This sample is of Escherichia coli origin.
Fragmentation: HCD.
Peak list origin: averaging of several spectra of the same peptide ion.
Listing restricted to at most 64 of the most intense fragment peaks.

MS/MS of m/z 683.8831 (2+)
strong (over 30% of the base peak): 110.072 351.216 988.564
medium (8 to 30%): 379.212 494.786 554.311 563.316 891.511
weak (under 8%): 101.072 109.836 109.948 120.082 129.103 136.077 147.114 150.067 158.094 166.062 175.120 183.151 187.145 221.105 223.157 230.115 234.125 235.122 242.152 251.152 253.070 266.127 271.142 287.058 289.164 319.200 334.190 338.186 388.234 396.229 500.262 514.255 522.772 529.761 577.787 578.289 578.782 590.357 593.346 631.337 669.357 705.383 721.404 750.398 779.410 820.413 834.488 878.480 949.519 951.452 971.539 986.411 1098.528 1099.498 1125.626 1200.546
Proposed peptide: GALHPGLQFTLGR
Estimated probability: 99%
Mods: none
Formula: C62H99N19O16
Calculated monoisotopic mass: 1365.7517 Da
Intensity explained: 73%
Cleavages seen: 7 of 12
Labelled peaks:
ion	m/z
a2	101.072
imm(H)	110.072
imm(F)	120.082
y1-NH3	158.094
y1	175.120
internal LH-CO	223.157
internal HP	235.122
b3	242.152
internal LH	251.152
a4	351.216
b4	379.212
internal PGLQ	396.229
y9²⁺	494.786
y10-H2O²⁺	554.311
y10²⁺	563.316
y5	593.346
y6	721.404
y7	834.488
y8	891.511
y9-NH3	971.539
y9	988.564
y10	1125.626